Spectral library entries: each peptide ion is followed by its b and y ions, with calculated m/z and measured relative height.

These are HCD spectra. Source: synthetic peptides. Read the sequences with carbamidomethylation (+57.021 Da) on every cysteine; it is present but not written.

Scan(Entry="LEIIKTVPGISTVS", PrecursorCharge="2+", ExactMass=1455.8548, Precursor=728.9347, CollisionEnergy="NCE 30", peakList={1252.751: (9.0, "b12"), 1214.735: (3.3, "y12"), 1151.703: (7.1, "b11"), 1101.651: (5.2, "y11"), 1064.671: (32.7, "b10"), 988.567: (7.5, "y10"), 951.587: (53.7, "b9"), 894.566: (2.2, "b8"), 797.513: (61.3, "b7"), 759.425: (3.2, "y8"), 698.445: (16.4, "b6"), 660.356: (71.8, "y7"), 626.879: (0.8, "b12++"), 597.397: (9.2, "b5"), 576.355: (9.5, "b11++"), 532.839: (38.1, "b10++"), 506.282: (1.4, "y5"), 476.297: (16.1, "b9++"), 469.302: (20.9, "b4"), 447.787: (3.1, "b8++"), 393.198: (10.1, "y4"), 356.218: (56.9, "b3"), 306.166: (5.4, "y3"), 243.134: (100.0, "b2"), 205.118: (46.5, "y2"), 106.050: (1.3, "y1")})

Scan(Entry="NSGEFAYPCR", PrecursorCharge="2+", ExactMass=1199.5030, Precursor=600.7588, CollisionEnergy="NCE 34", peakList={1086.467: (8.0, "y9"), 999.435: (47.1, "y8"), 942.414: (20.8, "y7"), 813.371: (89.2, "y6"), 666.303: (84.5, "y5"), 595.266: (72.4, "y4"), 432.202: (100.0, "y3"), 388.146: (16.2, "b4"), 259.104: (21.9, "b3"), 202.082: (59.4, "b2"), 175.119: (99.5, "y1")})

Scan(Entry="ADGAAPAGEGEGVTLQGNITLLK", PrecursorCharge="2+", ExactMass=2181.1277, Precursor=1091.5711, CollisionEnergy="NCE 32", peakList={1796.975: (47.6, "y18"), 1699.922: (7.7, "y17"), 1628.885: (30.1, "y16"), 1571.864: (9.2, "y15"), 1442.821: (37.9, "y14"), 1385.800: (7.4, "y13"), 1256.757: (38.3, "y12"), 1199.736: (9.8, "y11"), 1100.667: (58.0, "y10"), 1082.475: (3.7, "b13"), 999.620: (20.8, "y9"), 934.510: (20.8, "y19++"), 926.385: (3.6, "b11"), 898.991: (100.0, "y18++"), 886.536: (21.2, "y8"), 814.946: (3.6, "y16++"), 758.477: (29.6, "y7"), 740.321: (4.2, "b9"), 701.456: (5.9, "y6"), 611.278: (4.3, "b8"), 587.413: (7.4, "y5"), 554.257: (7.5, "b7"), 483.220: (6.5, "b6"), 474.329: (24.9, "y4"), 386.167: (18.5, "b5"), 373.281: (8.9, "y3"), 315.130: (41.1, "b4"), 260.197: (15.7, "y2"), 244.093: (31.5, "b3"), 187.071: (4.5, "b2"), 147.113: (9.7, "y1")})

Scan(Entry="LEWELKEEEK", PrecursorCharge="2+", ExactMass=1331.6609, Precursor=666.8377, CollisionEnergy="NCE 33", peakList={1219.584: (9.5, "y9"), 1186.563: (5.4, "b9"), 1090.542: (64.2, "y8"), 1057.520: (9.7, "b8"), 928.477: (4.4, "b7"), 904.462: (39.6, "y7"), 799.435: (1.0, "b6"), 775.420: (43.1, "y6"), 671.340: (4.2, "b5"), 662.336: (30.6, "y5"), 610.296: (26.6, "y9++"), 593.785: (0.7, "b9++"), 558.256: (16.8, "b4"), 545.774: (100.0, "y8++"), 534.241: (20.7, "y4"), 452.735: (1.7, "y7++"), 429.213: (15.9, "b3"), 405.198: (7.2, "y3"), 276.155: (22.9, "y2"), 243.134: (47.8, "b2"), 147.113: (17.9, "y1")})

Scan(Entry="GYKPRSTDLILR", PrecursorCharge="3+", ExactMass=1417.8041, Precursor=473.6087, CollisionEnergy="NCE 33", peakList={1018.532: (1.5, "b9"), 905.448: (2.2, "b8"), 817.478: (8.1, "y7"), 689.373: (12.2, "b6"), 599.867: (49.1, "y10++"), 535.819: (100.0, "y9++"), 514.371: (8.4, "y4"), 487.293: (4.1, "y8++"), 401.287: (9.0, "y3"), 288.203: (9.4, "y2"), 221.092: (4.2, "b2"), 175.119: (27.4, "y1")})

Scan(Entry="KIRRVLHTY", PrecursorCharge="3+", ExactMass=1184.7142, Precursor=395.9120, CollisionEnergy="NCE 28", peakList={766.541: (0.9, "b6"), 632.340: (0.4, "y5"), 529.317: (1.0, "y8++"), 502.827: (17.4, "b8++"), 452.304: (100.0, "b7++"), 420.188: (0.5, "y3"), 398.287: (0.5, "b3"), 383.774: (4.3, "b6++"), 327.232: (0.9, "b5++"), 283.129: (22.7, "y2"), 277.698: (2.9, "b4++"), 182.081: (24.2, "y1")})

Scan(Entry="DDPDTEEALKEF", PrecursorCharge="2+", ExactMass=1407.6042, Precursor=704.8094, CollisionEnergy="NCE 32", peakList={1243.532: (2.8, "b11"), 1178.558: (14.1, "y10"), 1081.505: (17.1, "y9"), 986.395: (4.6, "b9"), 966.478: (20.9, "y8"), 873.311: (11.4, "b8"), 865.430: (12.8, "y7"), 802.274: (5.1, "b7"), 736.388: (17.4, "y6"), 673.231: (4.7, "b6"), 607.345: (18.1, "y5"), 589.782: (100.0, "y10++"), 544.189: (5.2, "b5"), 536.308: (18.5, "y4"), 433.219: (1.0, "y7++"), 423.224: (66.0, "y3"), 328.114: (7.3, "b3"), 295.129: (10.9, "y2"), 231.061: (25.1, "b2"), 166.086: (37.5, "y1")})

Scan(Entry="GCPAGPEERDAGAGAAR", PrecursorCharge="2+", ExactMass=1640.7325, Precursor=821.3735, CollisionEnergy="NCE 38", peakList={1069.437: (29.8, "b10"), 954.410: (8.5, "b9"), 712.847: (23.5, "y15++"), 688.337: (37.5, "y8"), 628.803: (9.3, "y13++"), 600.292: (11.8, "y12++"), 573.310: (100.0, "y7"), 502.273: (15.8, "y6"), 487.244: (23.8, "y10++"), 443.171: (8.4, "b5"), 422.723: (18.1, "y9++"), 386.149: (10.7, "b4"), 246.156: (12.5, "y2"), 218.059: (69.5, "b2"), 175.119: (88.1, "y1")})

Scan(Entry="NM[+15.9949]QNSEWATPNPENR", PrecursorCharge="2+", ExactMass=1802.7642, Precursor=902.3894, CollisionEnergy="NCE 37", peakList={1542.693: (5.3, "y13"), 1414.635: (11.9, "y12"), 1300.592: (16.9, "y11"), 1213.560: (13.8, "y10"), 1084.517: (39.4, "y9"), 898.438: (47.2, "y8"), 827.401: (41.5, "y7"), 726.353: (100.0, "y6"), 629.300: (6.3, "y5"), 591.219: (3.1, "b5"), 515.257: (43.3, "y4"), 504.187: (4.6, "b4"), 418.204: (2.2, "y3"), 390.144: (9.3, "b3"), 289.162: (26.5, "y2"), 262.086: (30.2, "b2"), 175.119: (13.5, "y1")})

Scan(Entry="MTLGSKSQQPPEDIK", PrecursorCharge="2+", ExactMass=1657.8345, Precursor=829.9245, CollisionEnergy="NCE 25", peakList={1512.736: (8.1, "b14"), 1399.652: (44.2, "b13"), 1313.670: (13.1, "y12"), 1058.530: (10.3, "b10"), 1041.521: (30.0, "y9"), 961.477: (75.7, "b9"), 833.419: (12.0, "b8"), 764.404: (9.3, "y14++"), 713.880: (36.5, "y13++"), 700.330: (15.4, "b13++"), 698.372: (100.0, "y6"), 657.338: (20.9, "y12++"), 618.328: (11.0, "b6"), 601.319: (11.1, "y5"), 403.201: (5.9, "b4"), 260.197: (56.3, "y2"), 233.095: (6.4, "b2"), 147.113: (10.4, "y1")})